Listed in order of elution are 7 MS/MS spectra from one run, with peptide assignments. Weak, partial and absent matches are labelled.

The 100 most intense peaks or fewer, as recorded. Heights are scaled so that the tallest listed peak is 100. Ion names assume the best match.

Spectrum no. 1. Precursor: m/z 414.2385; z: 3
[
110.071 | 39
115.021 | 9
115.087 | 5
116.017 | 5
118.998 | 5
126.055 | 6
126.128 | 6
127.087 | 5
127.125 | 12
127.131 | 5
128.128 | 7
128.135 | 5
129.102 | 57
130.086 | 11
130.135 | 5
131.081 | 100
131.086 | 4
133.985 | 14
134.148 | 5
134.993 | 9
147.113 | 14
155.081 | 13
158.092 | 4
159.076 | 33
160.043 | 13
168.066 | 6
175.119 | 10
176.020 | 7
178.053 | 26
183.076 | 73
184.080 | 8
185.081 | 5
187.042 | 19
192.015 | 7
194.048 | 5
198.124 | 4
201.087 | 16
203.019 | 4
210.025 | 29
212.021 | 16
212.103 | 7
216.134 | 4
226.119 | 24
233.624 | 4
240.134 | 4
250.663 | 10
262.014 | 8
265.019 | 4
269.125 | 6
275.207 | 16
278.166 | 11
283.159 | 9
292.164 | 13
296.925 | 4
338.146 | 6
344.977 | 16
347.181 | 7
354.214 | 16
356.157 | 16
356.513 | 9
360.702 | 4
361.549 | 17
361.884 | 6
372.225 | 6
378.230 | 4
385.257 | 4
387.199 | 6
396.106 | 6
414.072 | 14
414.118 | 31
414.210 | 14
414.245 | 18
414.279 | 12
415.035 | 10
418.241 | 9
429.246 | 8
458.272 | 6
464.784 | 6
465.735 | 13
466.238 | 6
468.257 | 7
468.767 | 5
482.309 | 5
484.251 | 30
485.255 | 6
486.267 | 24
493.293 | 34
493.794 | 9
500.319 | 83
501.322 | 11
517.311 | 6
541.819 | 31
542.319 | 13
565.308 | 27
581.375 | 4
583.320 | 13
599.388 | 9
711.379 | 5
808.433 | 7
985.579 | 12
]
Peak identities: nothing assigned
What it could be: none found

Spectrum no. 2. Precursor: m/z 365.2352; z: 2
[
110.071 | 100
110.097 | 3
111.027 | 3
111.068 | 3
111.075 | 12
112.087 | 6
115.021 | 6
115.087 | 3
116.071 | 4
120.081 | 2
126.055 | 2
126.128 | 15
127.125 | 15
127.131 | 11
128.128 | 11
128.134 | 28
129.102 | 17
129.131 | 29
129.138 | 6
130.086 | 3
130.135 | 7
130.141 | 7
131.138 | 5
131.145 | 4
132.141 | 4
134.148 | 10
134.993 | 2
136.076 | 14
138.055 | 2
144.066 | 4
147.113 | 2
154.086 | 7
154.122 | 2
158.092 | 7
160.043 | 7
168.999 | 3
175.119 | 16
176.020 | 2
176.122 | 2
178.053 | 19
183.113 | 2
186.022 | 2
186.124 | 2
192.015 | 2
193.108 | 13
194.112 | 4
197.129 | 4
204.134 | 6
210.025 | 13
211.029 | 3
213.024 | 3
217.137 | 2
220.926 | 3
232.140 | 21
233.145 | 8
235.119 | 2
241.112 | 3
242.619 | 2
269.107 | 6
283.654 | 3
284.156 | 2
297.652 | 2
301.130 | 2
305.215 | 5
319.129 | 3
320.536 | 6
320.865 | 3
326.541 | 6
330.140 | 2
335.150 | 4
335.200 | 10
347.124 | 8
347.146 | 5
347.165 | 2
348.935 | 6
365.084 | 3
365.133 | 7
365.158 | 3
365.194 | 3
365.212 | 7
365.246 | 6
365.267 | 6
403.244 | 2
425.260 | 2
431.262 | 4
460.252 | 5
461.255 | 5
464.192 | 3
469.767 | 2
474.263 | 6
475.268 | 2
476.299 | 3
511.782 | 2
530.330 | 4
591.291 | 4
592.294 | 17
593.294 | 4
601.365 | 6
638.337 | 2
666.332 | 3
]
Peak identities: nothing assigned
What it could be: no peptide assigned

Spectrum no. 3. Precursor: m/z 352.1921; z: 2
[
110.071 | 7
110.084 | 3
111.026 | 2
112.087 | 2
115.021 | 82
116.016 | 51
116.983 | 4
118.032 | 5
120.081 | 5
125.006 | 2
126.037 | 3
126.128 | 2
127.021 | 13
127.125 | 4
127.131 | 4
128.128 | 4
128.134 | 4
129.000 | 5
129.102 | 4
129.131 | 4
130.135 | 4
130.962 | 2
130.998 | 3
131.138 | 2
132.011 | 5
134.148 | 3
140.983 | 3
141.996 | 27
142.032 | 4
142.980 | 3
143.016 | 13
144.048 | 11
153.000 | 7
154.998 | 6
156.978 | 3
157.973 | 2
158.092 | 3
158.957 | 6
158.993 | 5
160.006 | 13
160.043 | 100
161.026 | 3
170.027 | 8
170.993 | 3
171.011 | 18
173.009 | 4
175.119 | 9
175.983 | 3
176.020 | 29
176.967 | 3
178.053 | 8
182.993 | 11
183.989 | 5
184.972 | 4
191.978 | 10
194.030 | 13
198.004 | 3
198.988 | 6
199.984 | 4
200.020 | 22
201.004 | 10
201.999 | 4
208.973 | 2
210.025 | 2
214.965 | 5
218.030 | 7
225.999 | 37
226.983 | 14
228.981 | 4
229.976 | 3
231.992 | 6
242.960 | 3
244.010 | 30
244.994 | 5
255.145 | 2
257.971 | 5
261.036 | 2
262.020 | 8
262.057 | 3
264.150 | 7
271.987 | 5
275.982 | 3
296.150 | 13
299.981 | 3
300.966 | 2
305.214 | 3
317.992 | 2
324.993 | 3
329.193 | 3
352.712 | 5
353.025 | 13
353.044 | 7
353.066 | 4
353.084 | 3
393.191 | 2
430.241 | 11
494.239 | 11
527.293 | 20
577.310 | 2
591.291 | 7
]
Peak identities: nothing assigned
What it could be: not identified

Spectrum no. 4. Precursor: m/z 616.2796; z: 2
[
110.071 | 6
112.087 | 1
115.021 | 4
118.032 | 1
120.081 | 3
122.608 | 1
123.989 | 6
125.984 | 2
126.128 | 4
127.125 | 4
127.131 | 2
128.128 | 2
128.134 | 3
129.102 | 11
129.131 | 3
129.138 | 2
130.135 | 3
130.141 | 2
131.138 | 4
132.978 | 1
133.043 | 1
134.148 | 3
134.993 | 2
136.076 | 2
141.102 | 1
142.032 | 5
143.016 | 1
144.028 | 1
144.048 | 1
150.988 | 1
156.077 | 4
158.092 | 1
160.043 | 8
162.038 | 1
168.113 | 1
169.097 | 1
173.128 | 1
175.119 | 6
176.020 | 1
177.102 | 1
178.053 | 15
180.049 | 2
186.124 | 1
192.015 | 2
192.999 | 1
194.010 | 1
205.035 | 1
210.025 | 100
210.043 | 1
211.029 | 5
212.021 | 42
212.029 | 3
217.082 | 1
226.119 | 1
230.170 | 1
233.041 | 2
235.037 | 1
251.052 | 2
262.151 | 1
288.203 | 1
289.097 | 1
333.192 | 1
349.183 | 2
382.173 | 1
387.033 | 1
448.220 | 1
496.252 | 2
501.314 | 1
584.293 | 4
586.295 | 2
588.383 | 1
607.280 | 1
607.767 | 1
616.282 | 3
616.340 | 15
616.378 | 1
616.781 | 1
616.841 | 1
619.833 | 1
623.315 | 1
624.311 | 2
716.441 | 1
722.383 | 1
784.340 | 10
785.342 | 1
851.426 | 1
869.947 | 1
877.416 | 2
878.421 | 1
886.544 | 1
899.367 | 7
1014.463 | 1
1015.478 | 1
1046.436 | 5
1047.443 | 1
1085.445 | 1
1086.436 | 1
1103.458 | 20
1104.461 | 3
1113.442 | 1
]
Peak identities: nothing assigned
What it could be: unassigned

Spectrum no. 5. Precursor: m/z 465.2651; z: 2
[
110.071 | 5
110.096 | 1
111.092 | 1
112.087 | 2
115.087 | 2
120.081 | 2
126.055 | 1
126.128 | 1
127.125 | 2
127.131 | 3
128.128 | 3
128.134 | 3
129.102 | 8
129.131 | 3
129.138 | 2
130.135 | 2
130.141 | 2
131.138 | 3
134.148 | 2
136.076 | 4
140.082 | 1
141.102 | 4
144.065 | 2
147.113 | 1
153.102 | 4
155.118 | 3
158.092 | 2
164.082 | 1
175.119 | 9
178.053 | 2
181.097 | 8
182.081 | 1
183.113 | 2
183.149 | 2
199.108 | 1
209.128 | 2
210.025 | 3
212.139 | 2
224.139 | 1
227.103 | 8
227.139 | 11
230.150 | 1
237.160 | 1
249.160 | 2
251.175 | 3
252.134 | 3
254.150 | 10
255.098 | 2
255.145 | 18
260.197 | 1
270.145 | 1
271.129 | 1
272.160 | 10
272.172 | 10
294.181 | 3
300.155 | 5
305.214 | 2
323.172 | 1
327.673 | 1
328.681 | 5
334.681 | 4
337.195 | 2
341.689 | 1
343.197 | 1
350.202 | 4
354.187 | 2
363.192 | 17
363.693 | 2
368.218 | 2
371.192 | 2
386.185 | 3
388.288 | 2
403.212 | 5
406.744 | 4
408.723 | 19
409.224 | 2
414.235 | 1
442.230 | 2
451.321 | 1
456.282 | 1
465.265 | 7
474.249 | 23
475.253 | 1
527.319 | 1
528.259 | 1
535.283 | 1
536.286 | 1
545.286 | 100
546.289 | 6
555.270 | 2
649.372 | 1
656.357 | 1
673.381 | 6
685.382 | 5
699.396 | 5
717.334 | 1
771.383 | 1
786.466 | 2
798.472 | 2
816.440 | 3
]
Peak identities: nothing assigned
What it could be: not identified

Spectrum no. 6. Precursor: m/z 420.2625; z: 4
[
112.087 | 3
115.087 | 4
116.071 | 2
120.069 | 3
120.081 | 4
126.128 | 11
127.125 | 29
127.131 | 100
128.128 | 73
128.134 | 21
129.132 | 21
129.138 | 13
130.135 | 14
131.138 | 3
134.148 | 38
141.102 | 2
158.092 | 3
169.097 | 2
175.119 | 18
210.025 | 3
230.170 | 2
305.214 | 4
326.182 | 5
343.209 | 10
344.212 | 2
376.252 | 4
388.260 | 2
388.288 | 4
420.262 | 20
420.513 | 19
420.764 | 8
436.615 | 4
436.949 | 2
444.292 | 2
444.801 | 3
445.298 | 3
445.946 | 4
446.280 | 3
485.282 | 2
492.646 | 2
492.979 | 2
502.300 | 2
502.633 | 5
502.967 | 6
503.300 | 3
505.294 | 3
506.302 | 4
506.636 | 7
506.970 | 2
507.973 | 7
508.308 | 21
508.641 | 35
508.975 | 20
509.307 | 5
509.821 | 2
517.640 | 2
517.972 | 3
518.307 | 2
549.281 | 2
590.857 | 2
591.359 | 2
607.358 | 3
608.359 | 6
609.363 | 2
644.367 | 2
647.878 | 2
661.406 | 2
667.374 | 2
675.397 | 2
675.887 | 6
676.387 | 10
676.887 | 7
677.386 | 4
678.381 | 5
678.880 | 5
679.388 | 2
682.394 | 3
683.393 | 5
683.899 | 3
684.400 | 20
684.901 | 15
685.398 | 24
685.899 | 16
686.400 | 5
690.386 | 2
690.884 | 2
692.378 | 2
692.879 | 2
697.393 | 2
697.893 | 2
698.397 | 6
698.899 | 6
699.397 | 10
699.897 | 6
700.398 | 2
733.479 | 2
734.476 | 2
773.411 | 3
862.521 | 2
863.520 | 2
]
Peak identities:
ion	m/z
y1	175.119
y3	343.209
y4++	388.260
y5++	444.801
b1	376.252
b2	505.294
b6+++	445.946
y1-NH3	158.092
y3-NH3	326.182
b3-NH3	644.367
b4-NH3	773.411
p++++	420.262
immonium R-NH3	112.087
tag ion	305.214
tag reporter	126.128
tag reporter	127.125
tag reporter	127.131
tag reporter	128.128
tag reporter	128.134
tag reporter	129.132
tag reporter	129.138
tag reporter	130.135
tag reporter	131.138
tag reporter	134.148
y3 13C	344.212
p++++ 13C	420.513
p++++ 13C2	420.764
b6+++ 13C	446.280
What it could be:
- [TMTpro]-AERELK[TMTpro]PAR	firm, 99%
Chemical formula: C61[13C]14H130N18[15N]4O20 | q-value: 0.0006

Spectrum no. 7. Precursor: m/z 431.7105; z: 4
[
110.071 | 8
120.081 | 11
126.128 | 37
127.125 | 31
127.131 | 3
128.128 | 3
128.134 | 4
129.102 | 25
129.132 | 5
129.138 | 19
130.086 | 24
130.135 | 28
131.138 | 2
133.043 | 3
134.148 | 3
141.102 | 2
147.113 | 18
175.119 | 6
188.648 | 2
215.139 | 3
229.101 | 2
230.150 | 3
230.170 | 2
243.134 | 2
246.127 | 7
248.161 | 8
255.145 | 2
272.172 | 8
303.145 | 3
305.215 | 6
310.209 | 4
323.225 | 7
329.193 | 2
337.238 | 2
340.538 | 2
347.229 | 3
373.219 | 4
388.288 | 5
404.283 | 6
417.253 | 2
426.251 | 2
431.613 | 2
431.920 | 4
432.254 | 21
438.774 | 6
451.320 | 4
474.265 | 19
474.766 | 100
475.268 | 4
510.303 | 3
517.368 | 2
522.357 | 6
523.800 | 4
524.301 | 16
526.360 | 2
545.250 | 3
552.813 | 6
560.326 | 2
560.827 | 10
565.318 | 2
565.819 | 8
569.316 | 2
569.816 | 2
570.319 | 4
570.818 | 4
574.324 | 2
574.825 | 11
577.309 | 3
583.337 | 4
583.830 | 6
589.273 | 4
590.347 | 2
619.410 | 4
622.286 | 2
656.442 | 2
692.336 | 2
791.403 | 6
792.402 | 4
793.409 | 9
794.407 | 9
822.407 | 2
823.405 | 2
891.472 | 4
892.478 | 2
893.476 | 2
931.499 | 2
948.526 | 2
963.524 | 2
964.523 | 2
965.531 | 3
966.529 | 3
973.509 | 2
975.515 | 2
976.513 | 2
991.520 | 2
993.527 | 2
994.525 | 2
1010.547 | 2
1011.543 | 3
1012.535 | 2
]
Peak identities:
ion	m/z
y1	175.119
y2	272.172
y3	373.219
y5	577.309
y6	692.336
y7	791.403
y2-NH3	255.145
immonium H	110.071
immonium F	120.081
immonium C(cam)	133.043
tag ion	305.215
tag reporter	126.128
tag reporter	127.125
tag reporter	127.131
tag reporter	128.128
tag reporter	128.134
tag reporter	129.132
tag reporter	129.138
tag reporter	130.135
tag reporter	131.138
tag reporter	134.148
y7 13C	792.402
What it could be:
- [TMTpro]-M[Oxidation]C[Carbamidomethyl]HPSVDGFTPR	good, 90%
Chemical formula: C67[13C]7H115N19[15N]2O22S2 | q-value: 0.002

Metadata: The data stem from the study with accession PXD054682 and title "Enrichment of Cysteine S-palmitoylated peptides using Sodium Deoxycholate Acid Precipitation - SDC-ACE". Organisms in this study: Acyrthosiphon pisum and Mus musculus. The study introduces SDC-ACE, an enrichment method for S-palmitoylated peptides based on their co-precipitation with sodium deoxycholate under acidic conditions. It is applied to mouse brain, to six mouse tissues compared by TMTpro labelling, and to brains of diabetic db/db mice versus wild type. The sample: material: tissue membrane protein fraction (pooled TMT mix of six tissues); tmt channels: kidney, heart, brain, liver, brown adipose tissue, white adipose tissue (2 replicates each), tissue mixture; extract: SDC-ACE enriched de-palmitoylated peptides; method: TMTpro labelling, high pH RP fractionation, Orbitrap Exploris 480, HCD; fraction: high pH fraction 04. The proteins underwent trypsin digestion. Fragmentation mode: HCD.